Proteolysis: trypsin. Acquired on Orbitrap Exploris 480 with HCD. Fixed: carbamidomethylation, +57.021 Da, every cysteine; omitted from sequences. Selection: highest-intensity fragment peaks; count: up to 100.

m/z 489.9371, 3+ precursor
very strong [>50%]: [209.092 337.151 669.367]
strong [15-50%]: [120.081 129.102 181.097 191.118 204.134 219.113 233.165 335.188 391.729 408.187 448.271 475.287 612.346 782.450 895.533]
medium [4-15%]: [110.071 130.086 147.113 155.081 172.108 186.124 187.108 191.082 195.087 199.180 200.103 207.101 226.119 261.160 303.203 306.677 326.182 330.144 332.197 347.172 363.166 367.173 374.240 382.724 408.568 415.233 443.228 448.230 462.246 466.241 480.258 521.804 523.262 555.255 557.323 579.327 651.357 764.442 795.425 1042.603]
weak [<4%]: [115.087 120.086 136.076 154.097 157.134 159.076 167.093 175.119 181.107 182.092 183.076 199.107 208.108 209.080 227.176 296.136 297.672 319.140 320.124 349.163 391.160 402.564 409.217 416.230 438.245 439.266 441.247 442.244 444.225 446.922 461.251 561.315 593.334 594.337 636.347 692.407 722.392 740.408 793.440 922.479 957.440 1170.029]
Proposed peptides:
1. EPQAFLLGHTAVGK (prob. 99%)
Elemental formula: C67H106N18O19
Cleavages seen: 12 of 13
Labelled peaks:
H immonium 110.071
F immonium 120.081
y1-H2O 129.102
y1-NH3 130.086
y1 147.113
GH-CO internal 167.093
QA-CO internal 172.108
y2-H2O 186.124
y2-NH3 187.108
AF-CO internal 191.118
GH internal 195.087
a2 199.107
LL-CO internal 199.180
QA internal 200.103
y2 204.134
b2-H2O 209.092
AF internal 219.113
PQ internal 226.119
LL internal 227.176
FL-CO internal 233.165
FL internal 261.160
GHT internal 296.136
y6-H2O++ 297.672
y3 303.203
y6++ 306.677
y7-H2O++ 326.182
AFL internal 332.197
y7++ 335.188
b3-H2O 337.151
QAF internal 347.172
GHTA internal 367.173
y4 374.240
y8-H2O++ 382.724
y8++ 391.729
b4-H2O 408.187
LGHT internal 409.217
y9-H2O++ 439.266
PQAF internal 444.225
y13+++ 446.922
y9++ 448.271
y5 475.287
y10++ 521.804
b5-H2O 555.255
y11++ 557.323
y6-H2O 594.337
y6 612.346
y7-H2O 651.357
y7 669.367
y8-H2O 764.442
y8 782.450
y9 895.533
y10 1042.603